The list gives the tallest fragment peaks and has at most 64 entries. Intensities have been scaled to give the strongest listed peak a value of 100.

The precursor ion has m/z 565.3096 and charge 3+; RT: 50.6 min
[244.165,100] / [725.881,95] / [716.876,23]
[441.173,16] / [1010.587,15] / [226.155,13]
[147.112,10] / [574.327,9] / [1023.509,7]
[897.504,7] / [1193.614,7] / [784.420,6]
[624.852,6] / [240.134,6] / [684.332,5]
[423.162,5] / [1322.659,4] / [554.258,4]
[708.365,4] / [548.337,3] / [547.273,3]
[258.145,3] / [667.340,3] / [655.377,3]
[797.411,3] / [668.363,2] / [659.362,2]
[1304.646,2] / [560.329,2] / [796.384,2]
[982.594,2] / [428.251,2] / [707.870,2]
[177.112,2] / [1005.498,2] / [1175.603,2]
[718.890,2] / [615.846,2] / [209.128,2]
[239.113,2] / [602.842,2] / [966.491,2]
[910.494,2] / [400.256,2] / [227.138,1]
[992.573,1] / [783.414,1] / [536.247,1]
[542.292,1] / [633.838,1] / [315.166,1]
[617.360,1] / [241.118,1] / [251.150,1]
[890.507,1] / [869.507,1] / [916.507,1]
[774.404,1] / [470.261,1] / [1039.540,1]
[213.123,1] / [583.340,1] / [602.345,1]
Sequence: KEGLGGLELLHTSDPK, confident
Modifications: none
Chemical formula: C74H124N20O25
Theoretical neutral mass: 1692.9046 Da
Precursor mass error: +1.4 ppm
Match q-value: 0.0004
Residues the ladder does not order: none
Assigned peaks:
147.112 → y1
226.155 → y2-H2O
227.138 → y2-NH3
239.113 → int. HT
240.134 → b2-H2O
241.118 → b2-NH3
244.165 → y2
251.150 → int. LH
258.145 → b2
315.166 → b3
400.256 → a4
428.251 → b4
441.173 → int. HTSD
542.292 → b6
547.273 → y5
574.327 → b11²⁺
615.846 → b12-H2O²⁺
624.852 → b12²⁺
633.838 → y12²⁺
655.377 → b7
659.362 → b13-H2O²⁺
668.363 → b13²⁺
684.332 → y6
716.876 → b14-H2O²⁺
718.890 → y14²⁺
725.881 → b14²⁺
774.404 → b15²⁺
783.414 → y15²⁺
784.420 → b8
797.411 → y7
869.507 → a9
897.504 → b9
910.494 → y8
982.594 → a10
992.573 → b10-H2O
1010.587 → b10
1039.540 → y9

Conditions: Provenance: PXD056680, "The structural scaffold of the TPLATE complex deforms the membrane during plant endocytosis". The biological source of the sample is Arabidopsis thaliana. Peptides were generated by digestion with trypsin.